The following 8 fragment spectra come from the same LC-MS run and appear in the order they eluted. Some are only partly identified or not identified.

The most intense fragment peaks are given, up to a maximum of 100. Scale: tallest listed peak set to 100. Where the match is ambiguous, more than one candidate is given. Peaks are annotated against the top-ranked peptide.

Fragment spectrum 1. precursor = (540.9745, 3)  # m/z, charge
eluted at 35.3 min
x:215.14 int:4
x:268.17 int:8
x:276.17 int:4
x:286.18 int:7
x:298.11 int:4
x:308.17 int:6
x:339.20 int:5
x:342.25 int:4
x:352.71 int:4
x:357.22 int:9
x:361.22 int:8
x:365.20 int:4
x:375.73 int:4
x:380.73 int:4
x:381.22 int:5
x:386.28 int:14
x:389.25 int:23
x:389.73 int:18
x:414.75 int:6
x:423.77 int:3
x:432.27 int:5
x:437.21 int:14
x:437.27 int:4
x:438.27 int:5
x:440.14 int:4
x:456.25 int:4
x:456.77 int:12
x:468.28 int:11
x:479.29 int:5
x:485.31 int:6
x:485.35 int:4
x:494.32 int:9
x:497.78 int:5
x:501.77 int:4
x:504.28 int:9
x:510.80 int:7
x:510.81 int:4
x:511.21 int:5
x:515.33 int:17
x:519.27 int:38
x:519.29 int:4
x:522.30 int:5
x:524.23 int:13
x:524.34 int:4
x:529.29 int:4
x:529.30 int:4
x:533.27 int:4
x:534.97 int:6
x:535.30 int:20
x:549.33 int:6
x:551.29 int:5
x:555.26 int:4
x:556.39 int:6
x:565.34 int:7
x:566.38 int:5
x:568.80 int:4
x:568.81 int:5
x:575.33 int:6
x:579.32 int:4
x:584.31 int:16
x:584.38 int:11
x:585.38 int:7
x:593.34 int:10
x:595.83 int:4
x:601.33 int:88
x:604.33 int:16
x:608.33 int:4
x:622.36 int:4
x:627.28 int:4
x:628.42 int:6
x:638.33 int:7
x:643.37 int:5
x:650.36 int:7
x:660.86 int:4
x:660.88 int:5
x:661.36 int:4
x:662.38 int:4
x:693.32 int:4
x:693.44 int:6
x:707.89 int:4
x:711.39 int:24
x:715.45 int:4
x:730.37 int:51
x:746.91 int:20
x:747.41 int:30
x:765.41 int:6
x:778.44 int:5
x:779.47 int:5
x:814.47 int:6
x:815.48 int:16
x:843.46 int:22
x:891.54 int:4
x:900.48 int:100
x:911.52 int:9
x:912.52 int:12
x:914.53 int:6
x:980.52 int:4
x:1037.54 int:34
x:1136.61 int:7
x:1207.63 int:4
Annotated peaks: -
Proposed peptides: none found

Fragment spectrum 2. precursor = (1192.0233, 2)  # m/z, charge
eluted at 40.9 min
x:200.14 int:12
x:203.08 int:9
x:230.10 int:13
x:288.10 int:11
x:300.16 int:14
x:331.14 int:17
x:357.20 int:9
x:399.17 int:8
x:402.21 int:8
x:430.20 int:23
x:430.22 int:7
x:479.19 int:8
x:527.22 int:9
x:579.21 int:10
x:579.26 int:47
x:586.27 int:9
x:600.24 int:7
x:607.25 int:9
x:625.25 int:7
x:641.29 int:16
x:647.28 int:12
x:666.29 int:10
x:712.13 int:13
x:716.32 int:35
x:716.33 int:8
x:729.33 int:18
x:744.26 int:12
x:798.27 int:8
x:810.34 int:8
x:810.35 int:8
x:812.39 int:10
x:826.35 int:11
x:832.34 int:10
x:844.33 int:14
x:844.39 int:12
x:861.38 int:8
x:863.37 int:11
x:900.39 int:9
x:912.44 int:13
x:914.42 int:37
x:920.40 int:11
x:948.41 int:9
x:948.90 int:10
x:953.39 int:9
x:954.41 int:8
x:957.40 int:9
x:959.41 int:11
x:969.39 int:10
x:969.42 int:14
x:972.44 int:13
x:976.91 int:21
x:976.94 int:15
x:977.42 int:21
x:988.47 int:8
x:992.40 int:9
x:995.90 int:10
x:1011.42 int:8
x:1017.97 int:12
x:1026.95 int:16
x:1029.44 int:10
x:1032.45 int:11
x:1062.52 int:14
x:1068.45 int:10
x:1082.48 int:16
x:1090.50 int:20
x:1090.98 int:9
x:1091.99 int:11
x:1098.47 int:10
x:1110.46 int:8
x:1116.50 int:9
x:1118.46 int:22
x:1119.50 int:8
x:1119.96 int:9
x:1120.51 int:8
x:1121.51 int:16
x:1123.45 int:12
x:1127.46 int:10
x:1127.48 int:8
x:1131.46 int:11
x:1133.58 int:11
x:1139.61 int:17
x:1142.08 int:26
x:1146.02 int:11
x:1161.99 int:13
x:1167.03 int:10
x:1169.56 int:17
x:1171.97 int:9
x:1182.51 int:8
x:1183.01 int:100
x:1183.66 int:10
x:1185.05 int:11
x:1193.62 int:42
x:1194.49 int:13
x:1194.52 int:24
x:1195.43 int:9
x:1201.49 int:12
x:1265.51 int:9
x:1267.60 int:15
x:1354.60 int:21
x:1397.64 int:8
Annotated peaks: 579.26 y5, 948.41 y17(2+), 976.91 y18(2+) +G, 1090.50 y20(2+) +QV, 203.08 b2 +AM, 331.14 b3 +Q, 430.22 b4 +V, 729.33 b8, 914.42 b10 +NA, 1029.44 b11 +D, 1118.46 b21(2+), 1265.51 y10-NH3, 527.22 b6-NH3, 826.35 b9-NH3, 1011.42 b11-H2O, 1082.48 b12-H2O, 1182.51 parent-H2O(2+), 1183.01 parent-NH3(2+)
Proposed peptides:
1) AMQVGGNANADAFFQQH(ox)GC(cam)NTK with an M+1 precursor (about even)
2) AM(ox)QVGGNANADAFFQQHGC(cam)NTK with an M+1 precursor (less likely)
Too few site-determining ions to place the modification firmly.

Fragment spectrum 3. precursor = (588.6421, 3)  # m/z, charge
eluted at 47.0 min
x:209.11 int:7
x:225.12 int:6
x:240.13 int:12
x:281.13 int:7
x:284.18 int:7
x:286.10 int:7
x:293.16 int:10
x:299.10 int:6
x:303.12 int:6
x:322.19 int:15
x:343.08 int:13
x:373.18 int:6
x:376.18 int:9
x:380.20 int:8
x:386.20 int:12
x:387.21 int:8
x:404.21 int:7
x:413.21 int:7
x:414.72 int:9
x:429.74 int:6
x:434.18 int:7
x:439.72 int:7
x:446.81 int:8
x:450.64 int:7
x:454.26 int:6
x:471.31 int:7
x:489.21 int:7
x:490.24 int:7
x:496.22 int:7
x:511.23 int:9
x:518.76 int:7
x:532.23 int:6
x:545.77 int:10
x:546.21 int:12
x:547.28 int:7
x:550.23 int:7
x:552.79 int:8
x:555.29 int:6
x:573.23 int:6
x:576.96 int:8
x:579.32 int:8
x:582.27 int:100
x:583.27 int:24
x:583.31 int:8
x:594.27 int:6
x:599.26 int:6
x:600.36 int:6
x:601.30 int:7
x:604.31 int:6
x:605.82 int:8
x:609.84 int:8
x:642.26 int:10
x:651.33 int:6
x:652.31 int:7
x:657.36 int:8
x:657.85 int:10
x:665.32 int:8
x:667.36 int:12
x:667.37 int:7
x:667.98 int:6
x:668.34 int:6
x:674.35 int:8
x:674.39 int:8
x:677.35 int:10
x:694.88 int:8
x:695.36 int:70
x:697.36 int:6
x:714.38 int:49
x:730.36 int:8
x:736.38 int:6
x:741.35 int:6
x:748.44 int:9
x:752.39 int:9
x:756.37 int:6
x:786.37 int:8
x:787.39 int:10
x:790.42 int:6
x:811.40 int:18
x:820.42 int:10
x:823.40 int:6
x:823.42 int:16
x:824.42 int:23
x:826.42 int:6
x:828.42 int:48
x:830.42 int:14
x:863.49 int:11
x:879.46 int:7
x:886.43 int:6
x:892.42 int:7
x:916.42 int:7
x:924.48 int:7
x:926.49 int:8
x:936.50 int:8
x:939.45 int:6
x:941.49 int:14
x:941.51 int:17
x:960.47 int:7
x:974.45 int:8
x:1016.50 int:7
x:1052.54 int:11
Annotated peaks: 404.21 y3 +EQK, 657.36 y6 +GT(-h2o)I, 714.38 y7 +G, 828.42 y8 +N, 414.72 y8(2+), 941.51 y9 +L, 322.19 b3 +AHL, 582.27 b5 +ME, 695.36 b6 +I, 823.42 b7 +Q, 936.50 b8 +L, 386.20 y3-H2O, 583.31 y5-NH3, 697.36 y7-NH3, 811.40 y8-NH3, 924.48 y9-NH3, 1052.54 y10-NH3, 677.35 b6-H2O, 545.77 b10-NH3(2+), 736.38 b14-H2O(2+), 667.36 a6, 511.23 int(HLME)
Proposed peptides:
1) AHLMEIQLNGGT(-h2o)IEQK (more likely than not)
2) AHLMEIQLNGGTIE(-h2o)QK (less likely)
Too few site-determining ions to place the modification firmly.

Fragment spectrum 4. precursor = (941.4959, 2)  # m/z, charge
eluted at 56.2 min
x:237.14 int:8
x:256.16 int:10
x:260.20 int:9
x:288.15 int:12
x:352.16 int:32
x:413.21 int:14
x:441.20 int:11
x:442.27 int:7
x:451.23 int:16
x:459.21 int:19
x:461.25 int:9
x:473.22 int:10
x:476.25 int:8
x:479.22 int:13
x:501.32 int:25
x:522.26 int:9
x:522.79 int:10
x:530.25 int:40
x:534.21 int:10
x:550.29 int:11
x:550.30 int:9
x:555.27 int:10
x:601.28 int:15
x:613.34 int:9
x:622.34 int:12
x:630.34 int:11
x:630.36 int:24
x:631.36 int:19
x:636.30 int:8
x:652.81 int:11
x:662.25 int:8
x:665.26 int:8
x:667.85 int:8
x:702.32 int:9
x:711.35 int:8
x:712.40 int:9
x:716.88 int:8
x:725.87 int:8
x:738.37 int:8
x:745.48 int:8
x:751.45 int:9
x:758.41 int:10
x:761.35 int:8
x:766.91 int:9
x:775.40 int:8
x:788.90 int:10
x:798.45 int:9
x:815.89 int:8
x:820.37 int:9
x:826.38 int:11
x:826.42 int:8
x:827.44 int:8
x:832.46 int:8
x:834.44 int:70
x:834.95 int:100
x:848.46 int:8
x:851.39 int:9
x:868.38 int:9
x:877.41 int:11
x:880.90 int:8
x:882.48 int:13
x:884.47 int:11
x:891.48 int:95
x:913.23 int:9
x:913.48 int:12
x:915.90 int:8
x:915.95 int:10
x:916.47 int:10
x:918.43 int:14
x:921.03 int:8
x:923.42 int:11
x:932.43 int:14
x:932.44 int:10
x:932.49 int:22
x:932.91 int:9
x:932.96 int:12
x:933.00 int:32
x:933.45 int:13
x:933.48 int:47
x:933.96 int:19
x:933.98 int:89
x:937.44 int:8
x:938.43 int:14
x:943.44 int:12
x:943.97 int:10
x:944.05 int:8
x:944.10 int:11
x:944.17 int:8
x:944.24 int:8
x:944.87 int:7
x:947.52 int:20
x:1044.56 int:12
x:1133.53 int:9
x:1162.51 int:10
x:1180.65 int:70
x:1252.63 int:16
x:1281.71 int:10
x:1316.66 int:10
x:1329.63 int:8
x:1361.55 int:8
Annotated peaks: 501.32 y4, 630.36 y5 +E, 834.44 y15(2+), 352.16 b3 +VDH, 451.23 b4 +V, 550.30 b5 +V, 848.46 b8 +ALN, 947.52 b9 +V, 1044.56 b10 +P, 522.79 b10(2+), 1252.63 b12 +AD(na), 613.34 y5-NH3, 918.43 y8-NH3, 788.90 b15-NH3(2+), 932.49 parent-H2O(2+), 932.96 parent-NH3(2+), 834.95 y15(2+) M+1, 933.00 parent-H2O(2+) M+1
Proposed peptides:
1) VDHVVALNVPADEIVNR and a sodium ion in place of a proton (+21.982 Da), position not fixed by the fragments (highly likely)

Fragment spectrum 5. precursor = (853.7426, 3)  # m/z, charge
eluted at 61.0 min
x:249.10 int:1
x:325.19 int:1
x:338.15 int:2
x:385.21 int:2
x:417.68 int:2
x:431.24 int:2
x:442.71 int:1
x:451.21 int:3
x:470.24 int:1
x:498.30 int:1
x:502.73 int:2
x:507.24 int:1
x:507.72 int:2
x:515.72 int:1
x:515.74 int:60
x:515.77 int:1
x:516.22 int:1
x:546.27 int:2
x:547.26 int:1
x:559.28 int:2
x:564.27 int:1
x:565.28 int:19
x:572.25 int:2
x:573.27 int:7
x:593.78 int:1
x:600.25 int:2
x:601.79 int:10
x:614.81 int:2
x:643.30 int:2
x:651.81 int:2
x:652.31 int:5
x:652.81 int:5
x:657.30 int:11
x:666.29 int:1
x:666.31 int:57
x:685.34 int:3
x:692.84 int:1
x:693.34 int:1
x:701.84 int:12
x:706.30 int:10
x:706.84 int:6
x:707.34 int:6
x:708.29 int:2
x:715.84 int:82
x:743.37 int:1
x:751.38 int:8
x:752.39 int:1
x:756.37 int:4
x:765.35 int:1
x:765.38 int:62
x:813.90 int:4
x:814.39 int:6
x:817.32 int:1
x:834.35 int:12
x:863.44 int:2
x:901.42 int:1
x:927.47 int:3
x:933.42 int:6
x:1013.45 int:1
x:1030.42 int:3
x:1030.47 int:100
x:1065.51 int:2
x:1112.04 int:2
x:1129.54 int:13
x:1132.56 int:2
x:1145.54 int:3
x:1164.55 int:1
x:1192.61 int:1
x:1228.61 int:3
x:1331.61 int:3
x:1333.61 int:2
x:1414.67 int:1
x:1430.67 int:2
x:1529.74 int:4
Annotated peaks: -
Proposed peptides: none found

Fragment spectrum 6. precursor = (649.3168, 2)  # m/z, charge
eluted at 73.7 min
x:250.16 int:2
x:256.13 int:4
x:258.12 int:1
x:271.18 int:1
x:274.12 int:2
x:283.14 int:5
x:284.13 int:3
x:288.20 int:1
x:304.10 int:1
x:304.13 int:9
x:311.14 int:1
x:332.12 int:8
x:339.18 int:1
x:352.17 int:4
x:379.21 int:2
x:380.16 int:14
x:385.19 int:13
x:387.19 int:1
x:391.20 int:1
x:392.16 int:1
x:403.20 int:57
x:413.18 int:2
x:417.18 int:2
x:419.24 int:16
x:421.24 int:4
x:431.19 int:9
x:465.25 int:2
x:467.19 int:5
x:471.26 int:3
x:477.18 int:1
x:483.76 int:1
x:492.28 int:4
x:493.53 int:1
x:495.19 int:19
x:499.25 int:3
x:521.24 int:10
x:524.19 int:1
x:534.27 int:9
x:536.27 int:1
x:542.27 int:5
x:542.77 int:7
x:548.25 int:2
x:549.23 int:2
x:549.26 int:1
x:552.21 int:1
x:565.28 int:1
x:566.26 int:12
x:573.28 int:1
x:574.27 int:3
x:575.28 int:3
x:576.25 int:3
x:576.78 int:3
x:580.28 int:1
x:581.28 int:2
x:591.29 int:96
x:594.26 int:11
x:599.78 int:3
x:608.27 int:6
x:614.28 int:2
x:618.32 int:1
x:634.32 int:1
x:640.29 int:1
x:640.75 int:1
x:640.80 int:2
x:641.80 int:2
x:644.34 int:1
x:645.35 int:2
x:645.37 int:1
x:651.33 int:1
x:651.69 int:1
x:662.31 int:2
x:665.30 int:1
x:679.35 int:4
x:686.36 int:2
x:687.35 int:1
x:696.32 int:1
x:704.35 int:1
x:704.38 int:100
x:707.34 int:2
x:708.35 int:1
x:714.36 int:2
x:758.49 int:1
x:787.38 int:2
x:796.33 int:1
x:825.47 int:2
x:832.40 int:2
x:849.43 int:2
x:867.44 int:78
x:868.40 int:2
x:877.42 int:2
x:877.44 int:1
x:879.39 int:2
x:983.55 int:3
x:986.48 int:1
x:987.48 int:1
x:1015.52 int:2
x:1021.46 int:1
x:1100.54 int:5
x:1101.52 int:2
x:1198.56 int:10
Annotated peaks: 288.20 y2 +LR, 419.24 y3 +M, 534.27 y4 +D, 591.29 y5 +G, 704.38 y6 +I, 867.44 y7 +Y, 542.27 y9(2+) +S(-h2o)F, 1198.56 y10 +D, 599.78 y10(2+), 284.13 b3 +VDS(-h2o), 431.19 b4 +F, 594.26 b5 +Y, 707.34 b6 +I, 879.39 b8 +GD, 271.18 y2-NH3, 573.28 y5-H2O, 574.27 y5-NH3, 686.36 y6-H2O, 687.35 y6-NH3, 849.43 y7-H2O, 413.18 b4-H2O, 576.25 b5-H2O, 256.13 a3, 403.20 a4, 566.26 a5, 679.35 a6, 640.80 parent-NH3(2+), 304.10 int(GDM), 311.14 int(FY), 332.12 int(DS(-h2o)F), 380.16 int(S(-h2o)FY), 417.18 int(IGDM), 495.19 int(DS(-h2o)FY)
Proposed peptides:
1) VDS(-h2o)FYIGDMLR (more likely than not)
2) VD(-h2o)SFYIGDMLR (less likely)
Too few site-determining ions to place the modification firmly.

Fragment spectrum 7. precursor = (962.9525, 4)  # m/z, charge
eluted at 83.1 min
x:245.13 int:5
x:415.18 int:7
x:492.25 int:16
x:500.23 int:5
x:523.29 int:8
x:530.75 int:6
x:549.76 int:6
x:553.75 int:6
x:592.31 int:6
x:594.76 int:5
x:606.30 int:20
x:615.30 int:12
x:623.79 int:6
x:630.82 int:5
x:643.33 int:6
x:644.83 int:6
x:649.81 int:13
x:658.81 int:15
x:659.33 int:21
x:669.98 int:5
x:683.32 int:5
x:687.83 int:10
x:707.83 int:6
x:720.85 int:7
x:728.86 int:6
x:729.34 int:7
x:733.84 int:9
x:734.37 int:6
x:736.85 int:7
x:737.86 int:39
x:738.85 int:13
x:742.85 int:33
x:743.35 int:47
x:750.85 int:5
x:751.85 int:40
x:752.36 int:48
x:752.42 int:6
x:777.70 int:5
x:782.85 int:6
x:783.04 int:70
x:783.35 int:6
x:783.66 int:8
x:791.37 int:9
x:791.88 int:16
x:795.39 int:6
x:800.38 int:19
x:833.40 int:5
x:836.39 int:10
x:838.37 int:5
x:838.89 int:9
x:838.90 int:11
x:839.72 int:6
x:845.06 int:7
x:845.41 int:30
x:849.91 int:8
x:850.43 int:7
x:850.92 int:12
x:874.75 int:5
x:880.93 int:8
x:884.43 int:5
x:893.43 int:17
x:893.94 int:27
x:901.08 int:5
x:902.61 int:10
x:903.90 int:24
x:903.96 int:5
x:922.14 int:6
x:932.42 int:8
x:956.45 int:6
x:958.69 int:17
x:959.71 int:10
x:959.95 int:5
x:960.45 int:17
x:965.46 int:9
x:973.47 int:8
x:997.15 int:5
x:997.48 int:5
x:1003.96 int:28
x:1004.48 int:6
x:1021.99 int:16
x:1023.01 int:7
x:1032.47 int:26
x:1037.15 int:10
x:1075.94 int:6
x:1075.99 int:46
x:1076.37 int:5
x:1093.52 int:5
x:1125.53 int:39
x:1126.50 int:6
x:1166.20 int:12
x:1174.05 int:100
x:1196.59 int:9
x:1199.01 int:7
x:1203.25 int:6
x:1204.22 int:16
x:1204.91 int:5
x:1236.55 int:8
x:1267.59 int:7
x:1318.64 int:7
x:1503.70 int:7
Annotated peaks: 553.75 y9(2+), 903.90 y15(2+), 960.45 y16(2+) +L, 1003.96 y17(2+) +S, 1032.47 y18(2+) +G, 1174.05 y21(2+) +P(ox)VA, 783.04 y21(3+), 845.06 y22(3+) +W, 932.42 b8, 615.30 b11(2+) +PTV, 658.81 b12(2+) +S, 751.85 b13(2+) +W, 893.43 b16(2+) +P(ox)VA, 965.46 b18(2+) +GS, 1021.99 b19(2+) +L, 845.41 y7-NH3, 973.47 y8-H2O, 606.30 b11-H2O(2+), 649.81 b12-H2O(2+), 742.85 b13-H2O(2+), 743.35 b13-NH3(2+), 884.43 b16-H2O(2+), 956.45 b18-H2O(2+), 958.69 parent-NH3(4+), 752.36 b13(2+) M+1, 893.94 b16(2+) M+1
Proposed peptides:
1) LQDYGFHAPTVSWP(ox)VAGSLMIEPTES(fo)EDKSELDR (about even)

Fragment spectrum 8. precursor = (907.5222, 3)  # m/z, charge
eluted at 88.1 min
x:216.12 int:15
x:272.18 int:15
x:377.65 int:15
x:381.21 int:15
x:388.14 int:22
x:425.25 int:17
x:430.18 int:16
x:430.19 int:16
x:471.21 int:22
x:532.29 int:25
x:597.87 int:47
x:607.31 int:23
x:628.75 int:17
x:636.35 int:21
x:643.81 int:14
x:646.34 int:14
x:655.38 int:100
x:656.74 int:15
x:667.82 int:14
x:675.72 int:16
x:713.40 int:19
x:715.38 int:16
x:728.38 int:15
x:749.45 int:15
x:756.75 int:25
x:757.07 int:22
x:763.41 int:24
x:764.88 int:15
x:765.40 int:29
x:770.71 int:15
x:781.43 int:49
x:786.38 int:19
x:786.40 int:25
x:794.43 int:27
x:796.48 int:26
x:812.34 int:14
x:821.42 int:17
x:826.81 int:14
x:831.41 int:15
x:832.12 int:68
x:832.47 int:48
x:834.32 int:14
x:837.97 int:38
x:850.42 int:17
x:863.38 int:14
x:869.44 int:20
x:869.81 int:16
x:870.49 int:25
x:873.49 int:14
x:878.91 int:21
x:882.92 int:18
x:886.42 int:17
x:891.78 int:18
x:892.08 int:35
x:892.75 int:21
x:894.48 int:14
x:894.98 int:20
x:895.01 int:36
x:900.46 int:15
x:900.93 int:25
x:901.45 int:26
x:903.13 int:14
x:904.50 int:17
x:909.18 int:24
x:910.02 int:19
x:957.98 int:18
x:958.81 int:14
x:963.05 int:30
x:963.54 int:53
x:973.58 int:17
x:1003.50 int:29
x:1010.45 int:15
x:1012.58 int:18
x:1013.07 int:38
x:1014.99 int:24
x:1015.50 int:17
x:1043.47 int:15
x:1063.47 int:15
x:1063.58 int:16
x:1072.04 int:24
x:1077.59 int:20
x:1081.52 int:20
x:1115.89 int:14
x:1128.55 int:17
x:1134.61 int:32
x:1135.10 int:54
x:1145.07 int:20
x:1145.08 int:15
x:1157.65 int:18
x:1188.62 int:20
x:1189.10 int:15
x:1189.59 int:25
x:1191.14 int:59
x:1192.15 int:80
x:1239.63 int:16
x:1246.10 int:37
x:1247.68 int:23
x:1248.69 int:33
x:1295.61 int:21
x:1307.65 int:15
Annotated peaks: 597.87 y11(2+), 655.38 y12(2+) +D, 781.43 y14(2+) +HD, 837.97 y15(2+) +L, 963.05 y17(2+) +HL, 1012.58 y18(2+) +V, 1134.61 y20(2+) +DE, 1191.14 y21(2+) +L, 1247.68 y22(2+) +I, 796.48 b7, 1013.07 y18(2+) M+1, 1135.10 y20(2+) M+1
Proposed peptides:
1) LIILDEVHLLHDDRGPVLE(me)AVIAR (less likely)
2) LIILDEVHLLHDDR(me)GPVLEAVIAR (less likely)
Too few site-determining ions to place the modification firmly.

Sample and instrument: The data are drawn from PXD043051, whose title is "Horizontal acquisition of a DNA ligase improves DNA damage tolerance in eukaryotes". Species sampled: Adineta vaga. Sample details: material: whole animal soluble protein extract. For digestion, trypsin was used. The mass spectrometer used for acquisition was timsTOF Pro.